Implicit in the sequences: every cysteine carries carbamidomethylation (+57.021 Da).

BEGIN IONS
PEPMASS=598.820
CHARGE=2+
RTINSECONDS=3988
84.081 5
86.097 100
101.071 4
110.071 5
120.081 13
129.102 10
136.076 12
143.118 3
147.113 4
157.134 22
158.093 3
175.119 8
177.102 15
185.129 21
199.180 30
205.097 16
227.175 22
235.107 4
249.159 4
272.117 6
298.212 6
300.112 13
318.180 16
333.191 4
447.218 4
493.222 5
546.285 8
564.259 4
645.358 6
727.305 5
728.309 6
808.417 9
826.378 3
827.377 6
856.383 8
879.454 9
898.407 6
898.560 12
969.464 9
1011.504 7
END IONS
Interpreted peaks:
ion	m/z
y1	147.113
y4	447.218
y5	546.285
y6	645.358
y7	808.417
b2	205.097
b3	318.180
b8	879.454
y1-H2O	129.102
a2	177.102
int(LA-CO)	157.134
int(LA)	185.129
int(AY)	235.107
K-NH3 immonium	84.081
L/I immonium	86.097
F immonium	120.081
Y immonium	136.076
Suggested sequence: GFLAYVVEGNK, confident, 99%
Modified residues: none; Molecular formula: C56H85N13O16; Matched intensity: 61%; Backbone bonds with an ion: 8 of 10; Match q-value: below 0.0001; Protein match: Efflux transporter, RND family, MFP subunit (MXAN_3904, Q1D5I9); Residues: 313-323; Protein's organism: Myxococcus xanthus; Measured neutral mass: 1195.625 Da

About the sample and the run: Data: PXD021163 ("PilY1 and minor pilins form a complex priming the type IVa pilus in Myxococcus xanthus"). Sample source (organism): Myxococcus xanthus DK 1622. Sample details: strain: DK1622 derivative. The protease here was trypsin. MS instrument: Q Exactive.